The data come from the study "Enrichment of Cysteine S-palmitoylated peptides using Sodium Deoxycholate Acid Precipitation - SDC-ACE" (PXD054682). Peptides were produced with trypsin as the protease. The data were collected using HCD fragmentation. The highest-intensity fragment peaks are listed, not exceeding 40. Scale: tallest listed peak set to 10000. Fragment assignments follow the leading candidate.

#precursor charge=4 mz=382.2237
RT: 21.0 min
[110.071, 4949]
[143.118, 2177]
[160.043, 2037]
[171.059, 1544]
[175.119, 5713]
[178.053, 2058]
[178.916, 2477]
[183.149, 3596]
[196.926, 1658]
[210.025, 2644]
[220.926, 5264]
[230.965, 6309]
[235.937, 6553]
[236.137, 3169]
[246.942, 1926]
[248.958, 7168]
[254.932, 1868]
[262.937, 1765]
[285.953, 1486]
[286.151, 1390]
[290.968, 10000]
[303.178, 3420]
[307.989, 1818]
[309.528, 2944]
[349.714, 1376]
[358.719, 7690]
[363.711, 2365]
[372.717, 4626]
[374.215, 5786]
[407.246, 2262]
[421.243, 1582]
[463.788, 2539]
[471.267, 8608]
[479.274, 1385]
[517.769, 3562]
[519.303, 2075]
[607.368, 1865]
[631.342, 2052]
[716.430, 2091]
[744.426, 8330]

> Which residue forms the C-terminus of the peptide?
R, that is, arginine.

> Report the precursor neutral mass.
Take the m/z, subtract 1.00728, multiply what remains by 4, and you get 1524.866 Da.

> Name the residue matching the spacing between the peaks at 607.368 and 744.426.
Gap of 137.058 observed, consistent with residue mass 137.059 for histidine (H).

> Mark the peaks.
175.119 (y1 +R); 303.178 (y2 +Q); 374.215 (y3 +A); 471.267 (y4 +P); 236.137 (y4 2+); 607.368 (b5); 744.426 (b6 +H); 372.717 (b6 2+); 421.243 (b7 2+ +P); 286.151 (y2-NH3); 363.711 (b6-H2O 2+); 519.303 (b9-H2O 2+); 716.430 (a6); 110.071 (Imm-H)

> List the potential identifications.
- IIRHSHPLTPAQR: 0.99

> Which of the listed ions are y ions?
y1, y2, y3 and y4.

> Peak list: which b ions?
b5, b6 and b7.